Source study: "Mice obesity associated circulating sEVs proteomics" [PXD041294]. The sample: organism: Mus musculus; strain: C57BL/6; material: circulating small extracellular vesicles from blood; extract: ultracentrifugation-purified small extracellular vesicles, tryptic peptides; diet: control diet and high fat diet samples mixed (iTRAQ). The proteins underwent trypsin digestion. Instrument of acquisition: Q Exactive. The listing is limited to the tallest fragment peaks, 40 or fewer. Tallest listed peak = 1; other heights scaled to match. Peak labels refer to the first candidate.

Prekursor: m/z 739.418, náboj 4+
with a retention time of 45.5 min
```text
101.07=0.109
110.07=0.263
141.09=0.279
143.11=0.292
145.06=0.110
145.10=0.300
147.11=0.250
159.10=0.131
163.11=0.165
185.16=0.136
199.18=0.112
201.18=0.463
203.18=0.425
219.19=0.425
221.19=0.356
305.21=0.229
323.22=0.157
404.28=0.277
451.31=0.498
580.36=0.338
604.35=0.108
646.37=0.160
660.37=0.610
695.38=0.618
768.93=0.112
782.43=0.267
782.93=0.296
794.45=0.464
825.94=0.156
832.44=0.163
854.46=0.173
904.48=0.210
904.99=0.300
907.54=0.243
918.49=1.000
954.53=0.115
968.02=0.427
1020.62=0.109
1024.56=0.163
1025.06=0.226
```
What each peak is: 451.31 y1 +K[+304.2054], 580.36 y2 +E, 695.38 y3 +D, 794.45 y4 +V, 907.54 y5 +L, 1020.62 y6 +L, 404.28 b1 +[+304.2054]-V, 660.37 b9^2+, 782.43 b11^2+ +PF, 825.94 b12^2+ +S, 854.46 b13^2+ +G, 918.49 b14^2+ +Q, 968.02 b15^2+ +V, 1024.56 b16^2+ +L, 145.06 int SG, 101.07 immonium Q, 305.21 cleaved tag, 782.93 b11^2+ 13C, 1025.06 b16^2+ 13C
Putative peptide: [+304.2054]-VNTNYRPGLPFSGQVLLVDEK[+304.2054] - 0.99
PTMs: an iTRAQ 8-plex tag on the N-terminus and an iTRAQ 8-plex tag on K21
Molecular formula: C120[13C]14H216N34[15N]2O38
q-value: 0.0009
Observed mass: 2953.643 Da